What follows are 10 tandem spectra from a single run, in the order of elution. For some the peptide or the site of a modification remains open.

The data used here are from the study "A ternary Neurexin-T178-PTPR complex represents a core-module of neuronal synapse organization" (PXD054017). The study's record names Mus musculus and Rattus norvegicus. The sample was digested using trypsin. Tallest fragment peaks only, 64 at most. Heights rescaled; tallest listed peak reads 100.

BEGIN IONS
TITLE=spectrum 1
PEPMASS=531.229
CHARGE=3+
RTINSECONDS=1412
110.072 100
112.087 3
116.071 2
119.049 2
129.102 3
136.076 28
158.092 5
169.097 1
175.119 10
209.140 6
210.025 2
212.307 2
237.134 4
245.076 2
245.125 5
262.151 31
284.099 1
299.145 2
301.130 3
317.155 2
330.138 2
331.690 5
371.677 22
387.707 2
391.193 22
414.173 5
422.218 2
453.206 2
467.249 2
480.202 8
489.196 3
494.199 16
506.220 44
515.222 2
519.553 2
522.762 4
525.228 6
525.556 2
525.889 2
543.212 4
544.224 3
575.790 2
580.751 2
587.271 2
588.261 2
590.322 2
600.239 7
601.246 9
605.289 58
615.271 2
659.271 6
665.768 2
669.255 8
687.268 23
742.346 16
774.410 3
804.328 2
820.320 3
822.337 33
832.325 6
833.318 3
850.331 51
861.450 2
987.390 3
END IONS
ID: (fo)-NRDEGSYHVDESR
Estimated probability: 0.90
Chemical formula: C63H94N22O27
Matched intensity: 88%
Explained peaks: y1 175.119 | y2 262.151 | y3 391.193 | y4 506.220 | y5 605.289 | y6 742.346 | y6^2+ 371.677 | y7^2+ 453.206 | b2 299.145 | b3 414.173 | b4 543.212 | b5 600.239 | b6 687.268 | b7 850.331 | b8 987.390 | b8^2+ 494.199 | b10^2+ 601.246 | b11^2+ 665.768 | y1-17 158.092 | y2-17 245.125 | y4-17 489.196 | y5-17 588.261 | y10-18^2+ 580.751 | b6-18 669.255 | b7-18 832.325 | a4 515.222 | a6 659.271 | a7 822.337 | prec-17^3+ 525.556 | int HV-28 209.140 | int HV 237.134 | int DE 245.076 | int YH 301.130 | immonium H 110.072 | immonium R-17 112.087 | immonium Y 136.076 | prec-17^3+ isotope 525.889

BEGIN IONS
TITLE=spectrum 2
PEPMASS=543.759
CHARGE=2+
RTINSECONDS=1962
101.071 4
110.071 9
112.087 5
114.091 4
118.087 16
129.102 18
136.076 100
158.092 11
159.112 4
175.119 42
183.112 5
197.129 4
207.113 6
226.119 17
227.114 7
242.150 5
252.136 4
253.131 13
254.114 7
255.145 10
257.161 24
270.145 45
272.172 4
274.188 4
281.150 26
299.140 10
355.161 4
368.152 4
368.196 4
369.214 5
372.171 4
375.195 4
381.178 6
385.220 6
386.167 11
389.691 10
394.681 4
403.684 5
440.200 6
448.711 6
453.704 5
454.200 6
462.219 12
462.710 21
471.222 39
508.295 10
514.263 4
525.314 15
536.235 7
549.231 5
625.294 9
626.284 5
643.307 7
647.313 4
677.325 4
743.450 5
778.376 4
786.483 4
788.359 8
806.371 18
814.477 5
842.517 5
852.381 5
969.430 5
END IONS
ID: (fo)-NKDKEYYV
Estimated probability: 0.85
Chemical formula: C49H71N11O17
Matched intensity: 36%
Explained peaks: y1 118.087 | y2 281.150 | b3 386.167 | b4 514.263 | b5 643.307 | b6 806.371 | b6^2+ 403.684 | b7 969.430 | b2-18 253.131 | b2-17 254.114 | b3-18 368.152 | b5-18 625.294 | b5-17 626.284 | b6-18 788.359 | b6-18^2+ 394.681 | a6 778.376 | int DKEY 536.235 | immonium Y 136.076

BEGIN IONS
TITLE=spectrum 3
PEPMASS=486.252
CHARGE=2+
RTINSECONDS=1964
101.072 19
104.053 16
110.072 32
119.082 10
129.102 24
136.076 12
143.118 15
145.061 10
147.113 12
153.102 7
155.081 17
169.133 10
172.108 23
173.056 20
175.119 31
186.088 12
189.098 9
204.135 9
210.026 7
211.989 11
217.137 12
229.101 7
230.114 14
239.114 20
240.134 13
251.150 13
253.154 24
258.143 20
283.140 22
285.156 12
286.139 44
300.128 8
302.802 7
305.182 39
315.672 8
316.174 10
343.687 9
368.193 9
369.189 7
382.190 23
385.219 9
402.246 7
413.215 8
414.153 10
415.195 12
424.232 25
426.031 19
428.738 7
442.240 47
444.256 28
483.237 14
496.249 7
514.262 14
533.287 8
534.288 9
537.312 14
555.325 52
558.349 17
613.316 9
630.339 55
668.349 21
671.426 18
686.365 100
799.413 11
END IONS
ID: N(deam)GLMLHTGK
Estimated probability: 0.99
Chemical formula: C41H70N12O13S
Matched intensity: 50%
Explained peaks: y1 147.113 | y2 204.135 | y3 305.182 | y4 442.240 | y5 555.325 | y6 686.365 | y6^2+ 343.687 | y8^2+ 428.738 | b2 173.056 | b3 286.139 | y1-18 129.102 | y4-18 424.232 | y5-18 537.312 | y6-18 668.349 | a2 145.061 | a3 258.143 | int HT 239.114 | int LH 251.150 | int MLH 382.190 | int MLHT 483.237 | immonium M 104.053 | immonium H 110.072

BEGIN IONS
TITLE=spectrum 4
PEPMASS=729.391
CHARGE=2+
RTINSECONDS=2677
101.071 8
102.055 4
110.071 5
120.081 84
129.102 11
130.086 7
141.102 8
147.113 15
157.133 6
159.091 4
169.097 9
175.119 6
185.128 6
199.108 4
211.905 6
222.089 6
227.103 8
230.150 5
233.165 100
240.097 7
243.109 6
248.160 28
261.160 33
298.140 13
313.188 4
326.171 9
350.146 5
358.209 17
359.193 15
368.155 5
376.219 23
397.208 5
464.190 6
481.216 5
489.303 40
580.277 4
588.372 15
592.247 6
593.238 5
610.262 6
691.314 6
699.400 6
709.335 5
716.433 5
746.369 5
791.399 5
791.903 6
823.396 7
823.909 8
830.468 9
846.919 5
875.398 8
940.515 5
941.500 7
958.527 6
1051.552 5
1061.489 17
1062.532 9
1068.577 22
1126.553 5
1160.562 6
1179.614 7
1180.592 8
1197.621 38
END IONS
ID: no peptide assigned

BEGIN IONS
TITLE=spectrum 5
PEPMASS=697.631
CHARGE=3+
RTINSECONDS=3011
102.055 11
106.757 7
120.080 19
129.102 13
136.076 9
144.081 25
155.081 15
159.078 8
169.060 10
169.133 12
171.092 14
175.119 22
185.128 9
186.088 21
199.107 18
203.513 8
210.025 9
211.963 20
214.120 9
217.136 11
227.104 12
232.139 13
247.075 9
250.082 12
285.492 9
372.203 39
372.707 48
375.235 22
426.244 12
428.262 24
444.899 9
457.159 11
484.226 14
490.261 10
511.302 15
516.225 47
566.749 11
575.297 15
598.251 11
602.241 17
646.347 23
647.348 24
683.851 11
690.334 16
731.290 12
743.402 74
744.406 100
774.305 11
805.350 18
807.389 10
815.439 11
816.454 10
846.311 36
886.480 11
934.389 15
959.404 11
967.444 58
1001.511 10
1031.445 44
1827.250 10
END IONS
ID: (fo)-WMQGAEDLTPEDDM(ox)PVGR
Estimated probability: 0.80
Explained peaks: y1 175.119 | y2 232.139 | y4 428.262 | y5 575.297 | y6 690.334 | y7 805.350 | y8 934.389 | y9 1031.445 | y9^2+ 516.225 | y10^2+ 566.749 | b5 602.241 | b6 731.290 | b7 846.311 | b8 959.404 | y5-64 511.302 | y9-64 967.444 | y9-64^2+ 484.226 | b3-17 457.159 | immonium E 102.055

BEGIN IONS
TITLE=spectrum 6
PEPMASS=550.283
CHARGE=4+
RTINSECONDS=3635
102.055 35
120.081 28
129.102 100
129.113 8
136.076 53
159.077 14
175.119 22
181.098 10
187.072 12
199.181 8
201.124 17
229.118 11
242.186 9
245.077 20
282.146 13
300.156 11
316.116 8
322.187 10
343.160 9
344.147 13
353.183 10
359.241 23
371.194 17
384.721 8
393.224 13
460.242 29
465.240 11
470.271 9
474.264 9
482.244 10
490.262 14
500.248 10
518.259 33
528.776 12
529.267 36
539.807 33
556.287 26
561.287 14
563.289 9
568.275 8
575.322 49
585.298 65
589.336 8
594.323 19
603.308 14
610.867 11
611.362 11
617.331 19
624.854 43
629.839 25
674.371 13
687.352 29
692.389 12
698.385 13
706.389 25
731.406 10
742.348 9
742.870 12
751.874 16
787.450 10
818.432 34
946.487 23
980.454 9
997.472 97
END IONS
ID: PTTAFVVEDLKPNTEYAFR
Estimated probability: 0.99
Chemical formula: C101H152N24O31
Matched intensity: 36%
Explained peaks: y1 175.119 | y2 322.187 | y3 393.224 | y4 556.287 | y8 997.472 | y9^2+ 563.289 | b3 300.156 | b4 371.194 | b5 518.259 | b6 617.331 | y8-17 980.454 | b2-18 181.098 | b3-18 282.146 | b4-18 353.183 | b5-18 500.248 | b7-18 698.385 | a5 490.262 | a6 589.336 | int VED 344.147 | immonium E 102.055 | immonium F 120.081 | immonium R 129.113 | immonium Y 136.076

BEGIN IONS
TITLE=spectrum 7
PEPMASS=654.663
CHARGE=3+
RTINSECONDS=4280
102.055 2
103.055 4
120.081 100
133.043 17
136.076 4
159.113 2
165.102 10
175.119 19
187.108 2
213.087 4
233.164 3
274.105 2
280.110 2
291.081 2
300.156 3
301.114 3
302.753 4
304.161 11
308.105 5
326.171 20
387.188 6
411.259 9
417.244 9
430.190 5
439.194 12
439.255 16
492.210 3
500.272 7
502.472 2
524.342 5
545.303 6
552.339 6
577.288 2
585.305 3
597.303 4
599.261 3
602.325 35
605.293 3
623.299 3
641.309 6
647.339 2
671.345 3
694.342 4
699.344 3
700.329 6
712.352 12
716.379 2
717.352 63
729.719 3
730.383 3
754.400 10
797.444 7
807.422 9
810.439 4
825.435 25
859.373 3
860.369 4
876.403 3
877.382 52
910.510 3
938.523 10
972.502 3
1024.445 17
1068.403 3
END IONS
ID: LPDLISDALFC(cam)N(deam)GQIER
Estimated probability: 0.90
Chemical formula: C85H136N22O29S
Matched intensity: 82%
Explained peaks: y1 175.119 | y2 304.161 | y3 417.244 | y4 545.303 | y5 602.325 | y6 717.352 | y7 877.382 | y7^2+ 439.194 | y8 1024.445 | b3 326.171 | b4 439.255 | b5 552.339 | b7 754.400 | b8 825.435 | b9 938.523 | y6-18 699.344 | y6-17 700.329 | y7-18 859.373 | y7-18^2+ 430.190 | b8-18 807.422 | a4 411.259 | a5 524.342 | a8 797.444 | int PD 213.087 | int SDA 274.105 | int FC(cam)-28 280.110 | int DAL 300.156 | int N(deam)GQ 301.114 | int FC(cam) 308.105 | int ISDA 387.188 | int PDLISD 641.309 | immonium E 102.055 | immonium F 120.081 | immonium C(cam) 133.043

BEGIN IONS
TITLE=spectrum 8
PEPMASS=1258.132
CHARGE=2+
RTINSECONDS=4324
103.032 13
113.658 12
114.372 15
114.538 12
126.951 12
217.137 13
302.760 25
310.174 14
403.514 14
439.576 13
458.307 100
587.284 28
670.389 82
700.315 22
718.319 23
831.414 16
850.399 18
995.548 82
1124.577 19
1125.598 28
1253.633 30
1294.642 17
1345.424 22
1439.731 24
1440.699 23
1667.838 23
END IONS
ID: MLSATTMIVQWEEPVEPN(deam)GLIR
Estimated probability: 0.90
Chemical formula: C111H179N27O35S2
Matched intensity: 60%
Explained peaks: y4 458.307 | y6 670.389 | y9 995.548 | y10 1124.577 | y11 1253.633 | y12 1439.731 | b6-18 587.284 | b7-18 718.319 | b8-18 831.414 | a2 217.137

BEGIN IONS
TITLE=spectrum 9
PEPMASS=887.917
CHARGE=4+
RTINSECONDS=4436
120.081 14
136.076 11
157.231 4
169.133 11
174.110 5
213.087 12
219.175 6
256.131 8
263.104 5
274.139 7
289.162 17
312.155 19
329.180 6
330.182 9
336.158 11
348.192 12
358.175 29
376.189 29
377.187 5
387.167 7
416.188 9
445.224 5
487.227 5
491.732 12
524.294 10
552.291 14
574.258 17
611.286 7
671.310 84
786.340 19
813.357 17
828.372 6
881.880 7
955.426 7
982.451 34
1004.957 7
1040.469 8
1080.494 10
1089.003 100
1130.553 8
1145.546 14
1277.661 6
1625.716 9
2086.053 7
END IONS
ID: TATMLC(cam)AASGNPDPEITWFKDFLPVDPSASN(-nh3)GR
Estimated probability: 0.35
Explained peaks: y4 416.188 | y5 487.227 | y6 574.258 | y7 671.310 | y7^2+ 336.158 | y8 786.340 | y10 982.451 | y10^2+ 491.732 | b3 274.139 | b3-18 256.131 | b4-18 387.167 | int PVD 312.155 | int DFL 376.189 | immonium F 120.081

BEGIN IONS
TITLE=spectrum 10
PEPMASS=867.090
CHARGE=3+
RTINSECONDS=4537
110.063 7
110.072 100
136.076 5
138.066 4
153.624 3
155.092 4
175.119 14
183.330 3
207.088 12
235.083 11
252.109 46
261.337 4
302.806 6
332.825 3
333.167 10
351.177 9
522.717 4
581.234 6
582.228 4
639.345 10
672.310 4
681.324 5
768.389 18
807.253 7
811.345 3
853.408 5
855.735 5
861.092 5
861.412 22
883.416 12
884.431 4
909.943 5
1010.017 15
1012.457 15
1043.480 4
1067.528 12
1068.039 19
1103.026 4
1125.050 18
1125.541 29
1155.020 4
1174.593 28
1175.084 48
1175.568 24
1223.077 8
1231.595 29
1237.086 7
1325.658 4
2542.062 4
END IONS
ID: unidentified